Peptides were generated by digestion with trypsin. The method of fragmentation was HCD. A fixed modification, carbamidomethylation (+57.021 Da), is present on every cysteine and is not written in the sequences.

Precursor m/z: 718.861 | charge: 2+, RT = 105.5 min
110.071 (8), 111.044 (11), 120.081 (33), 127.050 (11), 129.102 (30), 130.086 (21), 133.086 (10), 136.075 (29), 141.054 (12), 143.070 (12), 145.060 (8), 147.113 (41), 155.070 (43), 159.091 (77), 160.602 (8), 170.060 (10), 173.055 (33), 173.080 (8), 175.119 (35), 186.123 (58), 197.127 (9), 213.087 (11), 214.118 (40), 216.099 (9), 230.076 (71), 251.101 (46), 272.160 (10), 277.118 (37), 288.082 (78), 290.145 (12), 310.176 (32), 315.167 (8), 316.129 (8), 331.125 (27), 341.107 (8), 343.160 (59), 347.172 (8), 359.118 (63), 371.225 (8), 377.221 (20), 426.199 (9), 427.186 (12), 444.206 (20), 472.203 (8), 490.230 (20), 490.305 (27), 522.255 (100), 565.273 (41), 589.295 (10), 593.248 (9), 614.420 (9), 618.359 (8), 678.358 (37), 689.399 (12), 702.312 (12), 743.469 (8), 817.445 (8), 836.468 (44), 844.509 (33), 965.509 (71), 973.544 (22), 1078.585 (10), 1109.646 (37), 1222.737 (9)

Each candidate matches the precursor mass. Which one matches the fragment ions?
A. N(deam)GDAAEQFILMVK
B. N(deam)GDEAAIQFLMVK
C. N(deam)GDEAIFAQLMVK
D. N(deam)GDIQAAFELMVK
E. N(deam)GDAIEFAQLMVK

Best fit: E

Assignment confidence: 0.99
Labelled peaks: 147.113 = y_1 +K, 377.221 = y_3 +MV, 490.305 = y_4 +L, 618.359 = y_5 +Q, 689.399 = y_6 +A, 836.468 = y_7 +F, 965.509 = y_8 +E, 1078.585 = y_9 +I, 173.055 = b_2 +N(deam)G, 288.082 = b_3 +D, 359.118 = b_4 +A, 472.203 = b_5 +I, 129.102 = y_1-18, 130.086 = y_1-17, 341.107 = b_4-18, 145.060 = a_2, 331.125 = a_4, 444.206 = a_5, 347.172 = int FAQ, 120.081 = immonium F